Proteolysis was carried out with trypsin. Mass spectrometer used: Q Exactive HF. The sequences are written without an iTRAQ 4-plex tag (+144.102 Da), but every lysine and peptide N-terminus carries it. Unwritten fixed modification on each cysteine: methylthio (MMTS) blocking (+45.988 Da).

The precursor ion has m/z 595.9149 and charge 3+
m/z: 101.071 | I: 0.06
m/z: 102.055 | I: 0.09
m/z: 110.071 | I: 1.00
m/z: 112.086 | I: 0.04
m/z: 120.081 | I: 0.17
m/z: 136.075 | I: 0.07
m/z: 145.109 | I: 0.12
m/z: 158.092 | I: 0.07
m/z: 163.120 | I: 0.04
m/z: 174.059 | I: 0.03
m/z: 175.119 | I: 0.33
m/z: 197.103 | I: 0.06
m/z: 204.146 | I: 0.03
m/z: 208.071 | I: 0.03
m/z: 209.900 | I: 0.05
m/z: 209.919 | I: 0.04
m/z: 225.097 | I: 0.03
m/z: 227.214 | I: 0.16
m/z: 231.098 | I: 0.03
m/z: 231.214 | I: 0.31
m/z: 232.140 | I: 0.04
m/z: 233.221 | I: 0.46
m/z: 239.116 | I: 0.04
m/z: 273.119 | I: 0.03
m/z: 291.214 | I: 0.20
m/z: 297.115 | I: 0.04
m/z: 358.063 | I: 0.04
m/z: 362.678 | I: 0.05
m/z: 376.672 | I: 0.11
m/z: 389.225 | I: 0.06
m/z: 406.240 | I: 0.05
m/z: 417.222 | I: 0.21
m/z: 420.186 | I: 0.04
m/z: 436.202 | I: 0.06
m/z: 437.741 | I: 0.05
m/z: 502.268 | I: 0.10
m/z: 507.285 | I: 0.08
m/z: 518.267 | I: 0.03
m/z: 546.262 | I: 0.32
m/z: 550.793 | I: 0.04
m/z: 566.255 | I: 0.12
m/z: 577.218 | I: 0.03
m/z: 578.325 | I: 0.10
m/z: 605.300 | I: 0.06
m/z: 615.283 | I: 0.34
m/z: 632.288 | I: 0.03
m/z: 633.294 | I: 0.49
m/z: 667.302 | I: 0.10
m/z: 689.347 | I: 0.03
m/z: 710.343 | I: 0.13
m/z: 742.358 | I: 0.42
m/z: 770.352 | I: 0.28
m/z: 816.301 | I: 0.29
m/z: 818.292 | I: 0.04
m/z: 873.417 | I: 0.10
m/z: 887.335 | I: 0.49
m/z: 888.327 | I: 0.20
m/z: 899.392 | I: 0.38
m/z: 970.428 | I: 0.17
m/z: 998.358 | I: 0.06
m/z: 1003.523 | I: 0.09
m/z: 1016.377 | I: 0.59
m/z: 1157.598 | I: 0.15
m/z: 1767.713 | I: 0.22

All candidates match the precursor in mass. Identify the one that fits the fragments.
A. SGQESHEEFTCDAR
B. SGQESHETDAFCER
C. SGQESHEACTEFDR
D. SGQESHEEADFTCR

The answer is C.

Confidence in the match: confident
Fragment ions:
mz,ion
101.071,Imm-Q
102.055,Imm-E
110.071,Imm-H
112.086,Imm-R-NH3
120.081,Imm-F
145.109,whole tag
158.092,y1-NH3
175.119,y1
197.103,internal-SH-CO
204.146,a1
225.097,internal-SH
231.098,internal-TE
232.140,b1
273.119,y2-NH3
376.672,b6-H2O++
389.225,a3
417.222,b3
420.186,y3-NH3
518.267,a4
546.262,b4
566.255,y4
577.218,y9++
605.300,a5
615.283,b5-H2O
633.294,b5
667.302,y5
742.358,a6
770.352,b6
816.301,y6
887.335,y7
899.392,b7
970.428,b8
998.358,y8-H2O
1016.377,y8